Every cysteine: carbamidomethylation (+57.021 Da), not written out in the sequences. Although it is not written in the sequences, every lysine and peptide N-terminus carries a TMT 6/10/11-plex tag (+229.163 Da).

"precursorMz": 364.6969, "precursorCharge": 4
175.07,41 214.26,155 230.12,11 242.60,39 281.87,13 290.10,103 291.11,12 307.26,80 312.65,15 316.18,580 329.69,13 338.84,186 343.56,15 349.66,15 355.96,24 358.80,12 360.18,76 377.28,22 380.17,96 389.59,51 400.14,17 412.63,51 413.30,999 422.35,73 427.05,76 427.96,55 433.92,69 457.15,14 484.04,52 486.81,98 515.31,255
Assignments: [(175.07, "y1"), (290.10, "y2"), (427.05, "y3"), (214.26, "y3++"), (484.04, "y4"), (242.60, "y4++"), (316.18, "y5++"), (413.30, "b6++"), (486.81, "b7++"), (515.31, "b8++")]
Leading candidate: GLGRPDFGHDR, almost certain
Modifications: only the fixed ones | Calculated mass: 1454.7581 Da | Share of listed intensity explained: 72% | Bond coverage: 5 of 10 | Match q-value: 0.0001 | Protein match: YLP motif-containing protein 1 (Ylpm1, D3YWX2) | Species: Mus musculus | Observed mass: 1454.758 Da | Stretches of unproven order: G1-D6

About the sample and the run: The sample was taken from Mus musculus. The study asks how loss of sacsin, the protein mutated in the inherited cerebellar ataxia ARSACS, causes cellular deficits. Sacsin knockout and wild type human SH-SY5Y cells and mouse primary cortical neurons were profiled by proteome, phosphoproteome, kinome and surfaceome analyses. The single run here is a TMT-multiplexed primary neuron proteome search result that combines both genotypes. Digestion enzyme: trypsin. Method used for fragmentation: CID. Fragment tolerance: 0.5 m/z.